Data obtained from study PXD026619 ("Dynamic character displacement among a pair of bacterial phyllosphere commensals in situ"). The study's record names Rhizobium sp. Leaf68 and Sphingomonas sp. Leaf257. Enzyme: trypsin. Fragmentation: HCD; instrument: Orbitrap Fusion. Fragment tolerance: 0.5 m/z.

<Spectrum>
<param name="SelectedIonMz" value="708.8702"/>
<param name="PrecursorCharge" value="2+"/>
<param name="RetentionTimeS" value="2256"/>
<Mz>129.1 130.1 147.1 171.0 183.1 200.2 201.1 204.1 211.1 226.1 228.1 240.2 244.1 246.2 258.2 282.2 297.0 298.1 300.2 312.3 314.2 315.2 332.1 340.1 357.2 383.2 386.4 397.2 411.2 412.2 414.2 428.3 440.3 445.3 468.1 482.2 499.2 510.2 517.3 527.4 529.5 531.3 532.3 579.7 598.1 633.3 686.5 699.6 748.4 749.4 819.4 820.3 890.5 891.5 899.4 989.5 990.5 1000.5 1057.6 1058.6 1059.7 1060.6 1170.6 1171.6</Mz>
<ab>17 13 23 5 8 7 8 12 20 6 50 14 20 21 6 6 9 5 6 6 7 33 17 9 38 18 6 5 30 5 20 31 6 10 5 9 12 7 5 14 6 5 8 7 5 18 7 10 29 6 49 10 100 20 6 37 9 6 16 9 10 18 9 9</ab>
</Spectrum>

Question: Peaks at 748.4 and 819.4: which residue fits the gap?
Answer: Spacing 71.0 -> alanine (A), residue mass 71.0.

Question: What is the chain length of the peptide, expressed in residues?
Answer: The peptide is 14 residues long.

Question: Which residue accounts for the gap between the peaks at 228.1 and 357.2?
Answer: The observed gap, 129.1, agrees with the residue mass of glutamate (E), 129.0.

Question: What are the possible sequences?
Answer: LNEAVAADTSLQGK (0.99)

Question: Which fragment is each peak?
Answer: y1-H2O 129.1, y1 147.1, a2 200.2, y2 204.1, b2-NH3 211.1, b2 228.1, y3-H2O 314.2, y3-NH3 315.2, y3 332.1, b3-NH3 340.1, b3 357.2, b4-NH3 411.2, b4-NH3 M+1 412.2, b4 428.3, y4 445.3, a5 499.2, b5-NH3 510.2, b5 527.4, y5 532.3, y6 633.3, y7 748.4, y7 M+1 749.4, y8 819.4, y8 M+1 820.3, y9 890.5, y9 M+1 891.5, y10 989.5, y10 M+1 990.5, a11 1057.6, y11 1060.6, y12-H2O 1171.6